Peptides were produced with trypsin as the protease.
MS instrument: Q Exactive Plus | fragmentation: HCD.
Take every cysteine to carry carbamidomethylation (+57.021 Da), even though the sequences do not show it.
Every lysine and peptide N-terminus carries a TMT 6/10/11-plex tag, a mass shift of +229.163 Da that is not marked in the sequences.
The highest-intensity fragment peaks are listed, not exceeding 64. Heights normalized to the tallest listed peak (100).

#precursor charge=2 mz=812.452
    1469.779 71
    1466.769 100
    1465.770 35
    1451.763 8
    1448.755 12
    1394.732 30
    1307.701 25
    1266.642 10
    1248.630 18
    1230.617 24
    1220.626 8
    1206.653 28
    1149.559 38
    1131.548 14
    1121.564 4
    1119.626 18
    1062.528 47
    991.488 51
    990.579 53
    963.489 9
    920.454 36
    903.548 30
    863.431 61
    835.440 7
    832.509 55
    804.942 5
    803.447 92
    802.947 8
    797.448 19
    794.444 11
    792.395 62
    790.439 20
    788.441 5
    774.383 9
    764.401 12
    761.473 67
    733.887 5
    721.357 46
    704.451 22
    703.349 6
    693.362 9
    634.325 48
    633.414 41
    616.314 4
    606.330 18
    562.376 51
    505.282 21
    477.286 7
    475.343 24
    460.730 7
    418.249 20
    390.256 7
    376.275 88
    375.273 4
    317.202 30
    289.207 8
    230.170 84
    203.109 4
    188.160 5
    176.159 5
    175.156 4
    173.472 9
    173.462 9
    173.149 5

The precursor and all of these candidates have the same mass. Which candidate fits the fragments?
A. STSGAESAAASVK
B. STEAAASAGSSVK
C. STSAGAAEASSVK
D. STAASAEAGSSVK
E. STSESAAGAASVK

E, namely STSESAAGAASVK. Matched ions (b and y): 16 for A, 10 for B, 12 for C, 10 for D and 24 for E.

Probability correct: 99%
Assignments:
  376.275 y1
  475.343 y2
  562.376 y3
  633.414 y4
  704.451 y5
  761.473 y6
  832.509 y7
  903.548 y8
  990.579 y9
  1119.626 y10
  1206.653 y11
  1307.701 y12
  317.202 b1
  418.249 b2
  505.282 b3
  634.325 b4
  721.357 b5
  792.395 b6
  863.431 b7
  920.454 b8
  991.488 b9
  1062.528 b10
  1149.559 b11
  1248.630 b12
  616.314 b4-H2O
  703.349 b5-H2O
  774.383 b6-H2O
  1131.548 b11-H2O
  1230.617 b12-H2O
  289.207 a1
  390.256 a2
  477.286 a3
  606.330 a4
  693.362 a5
  764.401 a6
  835.440 a7
  963.489 a9
  1121.564 a11
  1220.626 a12
  803.447 precursor-H2O^2+
  230.170 cleaved tag